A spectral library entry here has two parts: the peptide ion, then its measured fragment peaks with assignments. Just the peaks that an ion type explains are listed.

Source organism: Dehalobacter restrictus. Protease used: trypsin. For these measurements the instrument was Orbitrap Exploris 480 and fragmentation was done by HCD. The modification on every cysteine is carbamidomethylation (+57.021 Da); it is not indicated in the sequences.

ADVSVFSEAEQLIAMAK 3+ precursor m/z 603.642
1) 120.081/100 immonium F
2) 129.102/19 y(1)-H2O
3) 147.113/20 y(1)
4) 187.072/16 b(2)
5) 201.123/65 y(2)-NH3
6) 218.150/26 y(2)
7) 286.140/16 b(3)
8) 349.190/22 y(3)
9) 355.161/45 b(4)-H2O
10) 420.228/50 y(4)
11) 454.230/13 b(5)-H2O
12) 533.312/38 y(5)
13) 646.401/26 y(6)
14) 774.455/17 y(7)
15) 903.497/15 y(8)
16) 957.507/23 y(9)-NH3
17) 974.536/17 y(9)
Confidence: 0.99